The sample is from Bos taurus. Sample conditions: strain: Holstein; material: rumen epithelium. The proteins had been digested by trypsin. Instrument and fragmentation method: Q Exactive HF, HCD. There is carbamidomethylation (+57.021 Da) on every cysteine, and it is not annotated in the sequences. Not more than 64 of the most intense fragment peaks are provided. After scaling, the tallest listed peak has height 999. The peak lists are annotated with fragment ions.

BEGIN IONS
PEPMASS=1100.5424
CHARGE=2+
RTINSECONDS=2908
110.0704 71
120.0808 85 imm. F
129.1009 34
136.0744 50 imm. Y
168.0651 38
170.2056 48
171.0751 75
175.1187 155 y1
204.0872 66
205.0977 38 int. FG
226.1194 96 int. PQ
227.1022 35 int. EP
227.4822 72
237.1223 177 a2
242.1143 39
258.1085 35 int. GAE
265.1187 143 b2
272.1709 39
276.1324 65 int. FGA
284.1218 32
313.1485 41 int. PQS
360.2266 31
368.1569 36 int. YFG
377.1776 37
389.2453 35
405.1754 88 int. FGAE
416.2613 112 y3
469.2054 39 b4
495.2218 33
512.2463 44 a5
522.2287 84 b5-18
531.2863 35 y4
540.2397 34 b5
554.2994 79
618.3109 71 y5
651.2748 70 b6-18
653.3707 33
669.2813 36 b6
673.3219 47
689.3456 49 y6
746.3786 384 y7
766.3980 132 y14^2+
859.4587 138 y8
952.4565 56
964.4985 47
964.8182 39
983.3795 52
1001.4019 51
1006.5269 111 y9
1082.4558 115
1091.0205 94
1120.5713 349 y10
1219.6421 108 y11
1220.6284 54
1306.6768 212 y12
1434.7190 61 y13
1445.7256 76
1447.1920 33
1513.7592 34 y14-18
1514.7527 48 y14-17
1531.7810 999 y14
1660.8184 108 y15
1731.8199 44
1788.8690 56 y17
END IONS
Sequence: TYFGAEPQSVNFIGASDQIR
Reliability: 99%
Formula: C98H146N26O32; Calculated monoisotopic mass: 2199.0596 Da; Precursor error: +4.8 ppm; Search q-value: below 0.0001; Taxon: Bos taurus; Observed mass: 2199.070 Da